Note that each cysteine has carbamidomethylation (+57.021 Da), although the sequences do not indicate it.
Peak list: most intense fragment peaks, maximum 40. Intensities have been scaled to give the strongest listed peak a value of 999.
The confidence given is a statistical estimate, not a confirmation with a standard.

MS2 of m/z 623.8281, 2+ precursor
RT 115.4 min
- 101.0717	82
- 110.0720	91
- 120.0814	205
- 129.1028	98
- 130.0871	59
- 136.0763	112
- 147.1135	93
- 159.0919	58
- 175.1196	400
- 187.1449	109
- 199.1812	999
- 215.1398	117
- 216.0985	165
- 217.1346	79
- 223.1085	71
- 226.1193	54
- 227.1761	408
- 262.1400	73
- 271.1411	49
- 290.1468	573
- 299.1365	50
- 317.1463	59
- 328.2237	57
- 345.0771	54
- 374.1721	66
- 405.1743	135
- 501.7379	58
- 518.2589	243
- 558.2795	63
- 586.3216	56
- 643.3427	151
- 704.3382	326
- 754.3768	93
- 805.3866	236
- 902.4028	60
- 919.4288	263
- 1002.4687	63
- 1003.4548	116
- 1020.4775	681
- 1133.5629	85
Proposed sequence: ILTNTWLDDR
Confidence in the match: 99%
Formula: C55H87N15O18; Theoretical neutral mass: 1245.6354 Da; Precursor mass error: +5.0 ppm; Backbone bonds with an ion: 9 of 9; Protein's organism: Homo sapiens; Residues the ladder does not order: none
Fragment assignments: 199.1812 -> a2, 1020.4775 -> y8, 290.1468 -> y2, 227.1761 -> b2, 175.1196 -> y1, 704.3382 -> y5, 919.4288 -> y7, 518.2589 -> y4, 805.3866 -> y6, 216.0985 -> internal-TN, 405.1743 -> y3, 215.1398 -> internal-LT, 1003.4548 -> y8-NH3, 187.1449 -> internal-LT-CO, 1133.5629 -> y9, 1002.4687 -> y8-H2O, 558.2795 -> y9-H2O²⁺, 902.4028 -> y7-NH3, 317.1463 -> internal-TNT, 159.0919 -> imm. W, 501.7379 -> y8-H2O²⁺, 328.2237 -> b3, 299.1365 -> internal-TNT-H2O

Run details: Species: Homo sapiens. Recorded for this sample: method: Q Exactive, LC-MS/MS. Fragmentation was done with HCD.